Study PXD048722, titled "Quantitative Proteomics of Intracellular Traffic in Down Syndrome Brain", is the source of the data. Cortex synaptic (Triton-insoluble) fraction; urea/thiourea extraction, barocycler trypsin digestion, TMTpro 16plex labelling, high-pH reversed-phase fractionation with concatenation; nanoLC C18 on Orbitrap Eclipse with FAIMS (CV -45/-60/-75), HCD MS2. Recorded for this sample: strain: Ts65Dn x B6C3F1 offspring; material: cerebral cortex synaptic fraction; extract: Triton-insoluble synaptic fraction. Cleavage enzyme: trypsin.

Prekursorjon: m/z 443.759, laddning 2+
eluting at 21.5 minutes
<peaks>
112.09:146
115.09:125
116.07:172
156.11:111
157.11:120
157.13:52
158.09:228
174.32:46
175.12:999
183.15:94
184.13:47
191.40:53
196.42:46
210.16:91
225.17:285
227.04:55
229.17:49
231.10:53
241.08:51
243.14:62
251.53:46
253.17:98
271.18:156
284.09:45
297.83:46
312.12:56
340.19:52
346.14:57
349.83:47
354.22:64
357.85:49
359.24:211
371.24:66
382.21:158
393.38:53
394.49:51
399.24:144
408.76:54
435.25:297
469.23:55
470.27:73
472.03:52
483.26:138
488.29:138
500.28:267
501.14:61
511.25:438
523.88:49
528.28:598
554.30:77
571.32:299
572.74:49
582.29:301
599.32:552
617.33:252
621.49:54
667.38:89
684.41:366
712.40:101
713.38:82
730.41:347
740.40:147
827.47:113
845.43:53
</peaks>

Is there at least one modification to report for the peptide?
Nope.

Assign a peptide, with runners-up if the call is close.
RLEEALR
Estimated confidence: confident, 98%
Could also be: none in contention

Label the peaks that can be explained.
175.12 (y(1)+), 359.24 (y(3)+), 488.29 (y(4)+), 617.33 (y(5)+), 730.41 (y(6)+), 399.24 (b(3)+), 528.28 (b(4)+), 599.32 (b(5)+), 712.40 (b(6)+), 157.11 (y(1)-H2O+), 158.09 (y(1)-NH3+), 271.18 (y(2)-NH3+), 470.27 (y(4)-H2O+), 713.38 (y(6)-NH3+), 253.17 (b(2)-NH3+), 382.21 (b(3)-NH3+), 511.25 (b(4)-NH3+), 582.29 (b(5)-NH3+), 371.24 (a(3)+), 500.28 (a(4)+), 571.32 (a(5)+), 684.41 (a(6)+), 435.25 (prec-NH3++), 243.14 (internal LE), 112.09 (Imm-R-NH3)

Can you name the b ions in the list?
b3, b4, b5 and b6.